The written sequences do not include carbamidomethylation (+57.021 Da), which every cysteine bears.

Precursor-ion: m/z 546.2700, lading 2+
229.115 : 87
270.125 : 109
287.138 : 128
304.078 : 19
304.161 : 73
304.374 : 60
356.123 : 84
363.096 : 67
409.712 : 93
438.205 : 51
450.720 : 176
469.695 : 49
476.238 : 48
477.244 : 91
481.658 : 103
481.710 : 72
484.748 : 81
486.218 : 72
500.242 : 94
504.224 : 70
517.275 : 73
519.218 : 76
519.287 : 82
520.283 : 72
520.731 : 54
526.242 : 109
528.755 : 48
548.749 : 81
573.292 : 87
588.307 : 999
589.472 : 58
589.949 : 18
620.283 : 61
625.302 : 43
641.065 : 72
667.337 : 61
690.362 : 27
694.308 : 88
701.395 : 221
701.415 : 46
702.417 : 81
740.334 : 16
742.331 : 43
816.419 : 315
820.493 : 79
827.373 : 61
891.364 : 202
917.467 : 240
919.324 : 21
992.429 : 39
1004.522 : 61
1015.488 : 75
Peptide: SSTDLANVER [0.99]
Modified residues: none; Molecular formula: C43H74N14O19; Cleavages seen: 6 of 9; Protein: Iron complex outermembrane recepter protein (SAMN05444388_10524, A0A1M5NJI6); Position in protein: 206-215; Species: Flavobacterium johnsoniae; Neutral mass: 1090.525 Da; Residues the ladder does not order: N7-V8, E9-R10
Explained peaks: [(588.307, "y5"), (816.419, "y7"), (917.467, "y8"), (701.395, "y6"), (450.720, "y8-NH3++"), (287.138, "y2-NH3"), (500.242, "y4-NH3"), (304.161, "y2"), (517.275, "y4"), (486.218, "b5-H2O"), (504.224, "b5")]

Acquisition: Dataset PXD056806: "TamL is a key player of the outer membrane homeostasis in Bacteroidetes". The sample material stems from Flavobacterium johnsoniae. Proteolysis was carried out with trypsin. Data were collected on timsTOF Pro.